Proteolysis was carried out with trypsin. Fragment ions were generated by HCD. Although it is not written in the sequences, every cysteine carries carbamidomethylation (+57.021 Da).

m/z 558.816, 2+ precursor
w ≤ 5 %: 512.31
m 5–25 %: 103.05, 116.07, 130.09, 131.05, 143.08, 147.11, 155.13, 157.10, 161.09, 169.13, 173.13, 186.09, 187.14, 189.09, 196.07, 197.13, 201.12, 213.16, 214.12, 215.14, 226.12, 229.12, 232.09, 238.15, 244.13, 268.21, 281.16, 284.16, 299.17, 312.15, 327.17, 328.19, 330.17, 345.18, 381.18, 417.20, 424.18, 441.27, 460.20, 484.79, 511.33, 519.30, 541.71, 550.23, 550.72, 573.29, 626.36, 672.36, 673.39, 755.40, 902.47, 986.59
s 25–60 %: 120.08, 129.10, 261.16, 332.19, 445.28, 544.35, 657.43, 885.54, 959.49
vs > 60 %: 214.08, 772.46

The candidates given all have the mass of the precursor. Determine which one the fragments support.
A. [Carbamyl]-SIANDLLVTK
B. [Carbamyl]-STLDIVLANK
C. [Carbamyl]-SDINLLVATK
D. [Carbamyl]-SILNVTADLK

B

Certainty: secure
Peak assignments:
103.05  a1
129.10  y1-H2O
130.09  y1-NH3
131.05  b1
147.11  y1
186.09  internal AN
187.14  internal TL-CO
197.13  internal TL-H2O
201.12  internal LD-CO
213.16  internal IV
214.08  b2-H2O
215.14  internal TL
229.12  internal LD
232.09  b2
244.13  y2-NH3
261.16  y2
299.17  internal LAN
312.15  internal TLD-H2O
327.17  b3-H2O
328.19  internal DIV
330.17  internal TLD
332.19  y3
345.18  b3
441.27  internal LDIV
445.28  y4
460.20  b4
484.79  y9-H2O++
544.35  y5
573.29  b5
657.43  y6
672.36  b6
772.46  y7
885.54  y8
986.59  y9